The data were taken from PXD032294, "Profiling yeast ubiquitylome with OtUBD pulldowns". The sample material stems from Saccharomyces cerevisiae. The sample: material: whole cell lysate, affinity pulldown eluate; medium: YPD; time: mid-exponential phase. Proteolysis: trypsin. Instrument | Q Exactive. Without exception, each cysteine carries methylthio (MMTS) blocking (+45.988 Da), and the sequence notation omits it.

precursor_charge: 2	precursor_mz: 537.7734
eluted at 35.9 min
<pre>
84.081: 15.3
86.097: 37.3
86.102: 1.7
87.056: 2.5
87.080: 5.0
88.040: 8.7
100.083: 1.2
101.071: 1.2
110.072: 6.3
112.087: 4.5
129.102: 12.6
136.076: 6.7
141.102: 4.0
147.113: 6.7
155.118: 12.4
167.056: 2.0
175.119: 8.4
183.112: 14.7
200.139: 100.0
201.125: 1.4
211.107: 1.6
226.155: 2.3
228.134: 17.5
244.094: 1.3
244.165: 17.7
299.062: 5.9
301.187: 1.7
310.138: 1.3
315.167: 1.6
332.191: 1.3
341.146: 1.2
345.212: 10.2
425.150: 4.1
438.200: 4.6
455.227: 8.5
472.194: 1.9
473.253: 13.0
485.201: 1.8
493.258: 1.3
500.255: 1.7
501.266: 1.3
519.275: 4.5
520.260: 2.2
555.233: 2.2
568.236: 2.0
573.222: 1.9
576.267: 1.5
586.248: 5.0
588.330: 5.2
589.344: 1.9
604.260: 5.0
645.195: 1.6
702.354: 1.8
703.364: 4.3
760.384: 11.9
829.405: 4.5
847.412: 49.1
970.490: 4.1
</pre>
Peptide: NISGN[Deamidated]GSVTPK 99%
Modifications: deamidation on N5 | Molecular formula: C44H75N13O18 | Theoretical neutral mass: 1073.5353 Da | Explained intensity: 68% | Source protein: Quinidine resistance protein 2 (QDR2, P40474) | Protein positions: 243-253 | Neutral mass: 1073.532 Da
What each peak is: 84.081 = imm. K-NH3, 86.097 = imm. L/I, 87.056 = a1+, 129.102 = y1-H2O+, 147.113 = y1+, 183.112 = int IS-H2O, 200.139 = a2+, 201.125 = int IS, 211.107 = b2-NH3+, 226.155 = y2-H2O+, 228.134 = b2+, 244.165 = y2+, 315.167 = b3+, 345.212 = y3+, 588.330 = y6+, 703.364 = y7+, 760.384 = y8+, 829.405 = y9-H2O+, 847.412 = y9+